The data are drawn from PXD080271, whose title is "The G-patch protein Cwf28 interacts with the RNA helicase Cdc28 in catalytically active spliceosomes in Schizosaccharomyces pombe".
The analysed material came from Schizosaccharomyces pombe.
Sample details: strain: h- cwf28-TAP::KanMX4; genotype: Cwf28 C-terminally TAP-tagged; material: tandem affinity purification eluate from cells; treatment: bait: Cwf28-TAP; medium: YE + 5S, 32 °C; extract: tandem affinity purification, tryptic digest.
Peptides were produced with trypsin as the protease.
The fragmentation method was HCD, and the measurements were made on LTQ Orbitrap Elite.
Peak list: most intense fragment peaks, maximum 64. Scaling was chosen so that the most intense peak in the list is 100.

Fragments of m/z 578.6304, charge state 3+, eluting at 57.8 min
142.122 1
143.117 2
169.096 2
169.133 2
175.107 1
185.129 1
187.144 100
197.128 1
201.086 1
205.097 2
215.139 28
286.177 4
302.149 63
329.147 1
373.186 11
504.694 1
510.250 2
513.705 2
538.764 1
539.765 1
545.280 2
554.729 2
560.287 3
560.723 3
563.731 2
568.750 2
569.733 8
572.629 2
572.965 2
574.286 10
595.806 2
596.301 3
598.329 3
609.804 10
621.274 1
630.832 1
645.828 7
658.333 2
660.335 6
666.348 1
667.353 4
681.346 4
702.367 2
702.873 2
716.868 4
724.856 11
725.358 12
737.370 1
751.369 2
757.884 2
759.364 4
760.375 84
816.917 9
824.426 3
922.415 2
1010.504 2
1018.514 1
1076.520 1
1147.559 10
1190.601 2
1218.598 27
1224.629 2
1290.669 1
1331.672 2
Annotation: 205.097 (y1 +W) | 302.149 (y2 +P) | 373.186 (y3 +A) | 510.250 (y4 +H) | 922.415 (y7 +PEW) | 539.765 (y8^2+ +R) | 596.301 (y9^2+ +I) | 660.335 (y10^2+ +Q) | 724.856 (y11^2+ +E) | 760.375 (y12^2+ +A) | 816.917 (y13^2+ +L) | 215.139 (b2 +TL) | 286.177 (b3 +A) | 1224.629 (b10) | 681.346 (b11^2+ +H) | 716.868 (b12^2+ +A) | 751.369 (y12-H2O^2+) | 197.128 (b2-H2O) | 187.144 (a2) | 572.629 (precursor-H2O^3+) | 169.096 (internal AP) | 185.129 (internal LA) | 201.086 (internal AE) | 329.147 (internal AEQ) | 621.274 (internal PEWHA) | 572.965 (precursor-H2O^3+ isotope) | 725.358 (y11^2+ isotope)
Proposed peptides:
1. TLAEQIRPEWHAPW [99%]
Mods: none | Formula: C81H116N22O21 | Error: +0.5 ppm | Bonds covered: 11 of 13 | Protein match: Pre-mRNA-splicing factor prp5 (prp5, O13615) | Location: 140-153 | Neutral mass: 1732.869 Da | Specificity: one end was not made by the enzyme | Stretches of unproven order: P8-W10